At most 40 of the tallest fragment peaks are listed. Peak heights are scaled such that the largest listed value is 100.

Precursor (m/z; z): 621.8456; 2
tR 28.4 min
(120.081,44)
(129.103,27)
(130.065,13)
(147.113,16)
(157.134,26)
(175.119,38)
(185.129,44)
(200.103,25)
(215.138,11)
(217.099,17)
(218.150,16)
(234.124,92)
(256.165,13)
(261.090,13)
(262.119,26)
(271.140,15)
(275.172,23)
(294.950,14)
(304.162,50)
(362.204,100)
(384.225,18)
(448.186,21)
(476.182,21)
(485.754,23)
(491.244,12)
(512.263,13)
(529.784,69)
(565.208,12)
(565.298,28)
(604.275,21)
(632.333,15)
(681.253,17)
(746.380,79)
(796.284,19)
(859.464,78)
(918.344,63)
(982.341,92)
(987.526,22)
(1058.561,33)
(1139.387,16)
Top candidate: LAAQLNEEAKR
Confidence: almost certain, 99%
Elemental formula: C52H91N17O18
Theoretical neutral mass: 1241.6728 Da
Precursor error: +3.1 ppm
Explained intensity: 39%
Bond coverage: 7 of 10
Protein: FACT complex subunit SPT16 (SUPT16H, Q9Y5B9)
Position in protein: 481-491
Neutral mass: 1241.677 Da
Order taken from the database: E7-K10
What each peak is:
* 746.380 = y6
* 859.464 = y7
* 529.784 = y9^2
* 185.129 = b2
* 175.119 = y1
* 1058.561 = y9
* 565.298 = y10^2
* 157.134 = a2
* 485.754 = y8-17^2
* 987.526 = y8
* 384.225 = b4
* 632.333 = y5
* 271.140 = int. AAQ
* 256.165 = b3

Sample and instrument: Source species: Homo sapiens. Note that fragmentation was by HCD.